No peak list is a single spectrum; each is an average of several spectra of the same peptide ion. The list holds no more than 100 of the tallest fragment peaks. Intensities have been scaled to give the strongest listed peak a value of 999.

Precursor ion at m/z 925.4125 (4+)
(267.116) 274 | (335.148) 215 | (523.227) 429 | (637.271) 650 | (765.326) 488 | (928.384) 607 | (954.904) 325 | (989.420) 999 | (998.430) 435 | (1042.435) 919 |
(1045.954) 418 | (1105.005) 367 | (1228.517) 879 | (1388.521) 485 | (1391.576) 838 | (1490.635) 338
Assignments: 267.116 -> a2; 335.148 -> y2; 523.227 -> y4; 637.271 -> y5; 765.326 -> y6; 928.384 -> y7; 954.904 -> b18 2+; 989.420 -> b19-H2O 2+; 998.430 -> b19 2+; 1045.954 -> b20-H2O 2+
Best hit: MYFLTAHHC[+57.0215]GMGTASTAASIVVYWN[+0.9840]YQNSTC[+57.0215]R
Posterior probability: 0.60

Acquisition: The specimen is from Escherichia coli. Precursors were fragmented using HCD.